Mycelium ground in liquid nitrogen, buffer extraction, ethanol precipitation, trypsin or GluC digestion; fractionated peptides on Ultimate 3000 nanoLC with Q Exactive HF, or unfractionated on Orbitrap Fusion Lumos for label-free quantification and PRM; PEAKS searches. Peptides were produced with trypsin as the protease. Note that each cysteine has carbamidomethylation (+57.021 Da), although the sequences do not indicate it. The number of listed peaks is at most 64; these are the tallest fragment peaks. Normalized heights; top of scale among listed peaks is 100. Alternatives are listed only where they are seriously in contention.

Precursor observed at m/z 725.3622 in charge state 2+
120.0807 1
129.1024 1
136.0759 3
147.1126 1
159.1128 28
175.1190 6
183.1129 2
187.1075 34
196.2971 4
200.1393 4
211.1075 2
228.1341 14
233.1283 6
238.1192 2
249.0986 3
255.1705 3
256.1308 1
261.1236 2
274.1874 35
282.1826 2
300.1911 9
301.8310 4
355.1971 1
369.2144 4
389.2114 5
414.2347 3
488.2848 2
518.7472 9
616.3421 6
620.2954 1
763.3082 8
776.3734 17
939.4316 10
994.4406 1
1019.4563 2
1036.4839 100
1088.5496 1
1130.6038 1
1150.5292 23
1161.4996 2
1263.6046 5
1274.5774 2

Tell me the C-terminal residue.
Arginine (R)

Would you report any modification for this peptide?
No.

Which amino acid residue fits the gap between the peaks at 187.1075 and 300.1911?
The spacing of 113.0836 matches leucine or isoleucine (L/I), whose residue mass is 113.0841.

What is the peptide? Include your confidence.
{"SVLNPYCQVDVR": "confident"}

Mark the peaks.
mz,ion
136.0759,immonium Y
159.1128,a2
175.1190,y1
187.1075,b2
200.1393,int(LN-28)
228.1341,int(LN)
233.1283,int(PY-28)
261.1236,int(PY)
274.1874,y2
282.1826,b3-18
300.1911,b3
389.2114,y3
414.2347,b4
488.2848,y4
518.7472,y8(2+)
616.3421,y5
763.3082,int(PYCQVD)
776.3734,y6
939.4316,y7
1019.4563,y8-17
1036.4839,y8
1150.5292,y9
1263.6046,y10

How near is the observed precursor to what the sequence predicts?
m/z (calc) = 725.3614; error = +1.1 ppm.

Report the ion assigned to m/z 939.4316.
The peak at m/z 939.4316 belongs to y7, i.e. the last 7 residues (YCQVDVR), charge 1+.